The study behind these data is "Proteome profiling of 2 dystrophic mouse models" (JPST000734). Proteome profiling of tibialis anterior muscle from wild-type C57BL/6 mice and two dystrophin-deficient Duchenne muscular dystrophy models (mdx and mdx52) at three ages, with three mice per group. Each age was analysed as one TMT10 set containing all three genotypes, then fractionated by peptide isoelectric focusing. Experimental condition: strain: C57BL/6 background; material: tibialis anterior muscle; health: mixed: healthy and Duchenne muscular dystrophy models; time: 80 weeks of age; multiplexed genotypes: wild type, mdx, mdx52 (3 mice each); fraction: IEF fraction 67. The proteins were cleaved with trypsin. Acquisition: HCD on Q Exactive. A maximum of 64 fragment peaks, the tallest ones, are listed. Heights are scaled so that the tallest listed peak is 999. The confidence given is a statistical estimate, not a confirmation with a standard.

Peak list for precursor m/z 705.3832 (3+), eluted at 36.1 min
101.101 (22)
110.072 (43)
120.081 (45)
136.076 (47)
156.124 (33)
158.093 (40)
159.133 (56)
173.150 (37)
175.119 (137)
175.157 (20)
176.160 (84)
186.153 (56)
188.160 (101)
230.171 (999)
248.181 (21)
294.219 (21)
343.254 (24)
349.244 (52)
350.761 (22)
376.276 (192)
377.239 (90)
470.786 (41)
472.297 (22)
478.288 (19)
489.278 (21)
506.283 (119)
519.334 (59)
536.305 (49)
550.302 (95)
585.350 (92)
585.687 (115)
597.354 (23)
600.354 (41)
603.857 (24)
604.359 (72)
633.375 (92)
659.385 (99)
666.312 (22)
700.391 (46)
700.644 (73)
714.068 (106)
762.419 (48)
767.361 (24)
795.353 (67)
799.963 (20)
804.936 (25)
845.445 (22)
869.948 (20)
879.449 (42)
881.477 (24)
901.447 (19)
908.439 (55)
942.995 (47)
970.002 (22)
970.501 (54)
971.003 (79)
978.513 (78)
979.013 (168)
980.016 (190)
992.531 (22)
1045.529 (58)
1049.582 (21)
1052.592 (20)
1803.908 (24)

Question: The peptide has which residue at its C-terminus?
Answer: K, that is, lysine.

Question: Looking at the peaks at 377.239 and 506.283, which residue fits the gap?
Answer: The separation is 129.044, consistent with glutamate (E) at residue mass 129.043.

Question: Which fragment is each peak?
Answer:
376.276 → y(1) +K[TMT6plex]
519.334 → y(2) +E[Methyl]
633.375 → y(3) +N
762.419 → y(4) +E
603.857 → y(6)++ +SK[TMT6plex]
804.936 → y(9)++ +C[Carbamidomethyl]EI
377.239 → b(1) +[TMT6plex]-F
506.283 → b(2) +E
666.312 → b(3) +C[Carbamidomethyl]
795.353 → b(4) +E
908.439 → b(5) +I
869.948 → b(10)++
349.244 → a(1)
478.288 → a(2)
767.361 → a(4)
120.081 → imm F
230.171 → tag ion

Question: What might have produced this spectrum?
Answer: [TMT6plex]-FEC[Carbamidomethyl]EISK[TMT6plex]ENE[Methyl]K[TMT6plex]
Confidence: good

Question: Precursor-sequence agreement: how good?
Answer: Computed m/z 705.3851, giving -2.7 ppm error.

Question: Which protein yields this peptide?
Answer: Titin (Ttn, A2ASS6), residues 14182 to 14192.

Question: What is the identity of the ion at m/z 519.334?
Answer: The identity of the m/z 519.334 peak is y(2): the last 2 residues (EK), charge 1+.

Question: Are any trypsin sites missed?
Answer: No cut occurred after K7, so the count is 1.